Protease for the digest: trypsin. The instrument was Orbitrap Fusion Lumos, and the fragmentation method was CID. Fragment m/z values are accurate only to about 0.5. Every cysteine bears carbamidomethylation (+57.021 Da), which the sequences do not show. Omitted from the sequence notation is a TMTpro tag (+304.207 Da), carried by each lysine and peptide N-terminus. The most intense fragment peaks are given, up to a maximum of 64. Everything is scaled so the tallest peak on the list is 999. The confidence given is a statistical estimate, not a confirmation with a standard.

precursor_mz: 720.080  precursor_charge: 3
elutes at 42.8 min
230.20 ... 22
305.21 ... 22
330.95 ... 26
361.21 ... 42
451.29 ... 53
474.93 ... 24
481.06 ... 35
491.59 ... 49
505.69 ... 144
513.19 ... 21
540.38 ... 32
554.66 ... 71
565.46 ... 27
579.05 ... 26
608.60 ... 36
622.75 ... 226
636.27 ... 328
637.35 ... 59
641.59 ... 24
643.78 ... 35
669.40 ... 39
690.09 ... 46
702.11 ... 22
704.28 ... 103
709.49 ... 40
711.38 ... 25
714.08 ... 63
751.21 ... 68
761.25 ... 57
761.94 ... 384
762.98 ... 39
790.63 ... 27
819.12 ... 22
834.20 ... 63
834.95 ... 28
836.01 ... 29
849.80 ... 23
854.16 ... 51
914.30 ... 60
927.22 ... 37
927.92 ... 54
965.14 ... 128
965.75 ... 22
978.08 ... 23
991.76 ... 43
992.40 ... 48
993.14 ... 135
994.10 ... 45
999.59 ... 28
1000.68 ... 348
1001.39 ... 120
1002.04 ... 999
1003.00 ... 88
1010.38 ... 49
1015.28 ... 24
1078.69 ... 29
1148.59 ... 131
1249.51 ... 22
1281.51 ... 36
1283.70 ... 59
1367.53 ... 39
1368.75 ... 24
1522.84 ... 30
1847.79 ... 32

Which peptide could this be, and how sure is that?
WSKPHYDGGAK
Assignment confidence: secure, 99%

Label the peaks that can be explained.
y1 = 451.29, y4 = 636.27, y5 = 751.21, y6 = 914.30, y8 = 1148.59, b3 = 1010.38, b3²⁺ = 505.69, b5²⁺ = 622.75, b6²⁺ = 704.28, b7 = 1522.84, b7²⁺ = 761.94, b9²⁺ = 819.12, b3-H2O = 992.40, p-H2O³⁺ = 714.08, y4 13C = 637.35

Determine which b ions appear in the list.
b3, b5, b6, b7 and b9.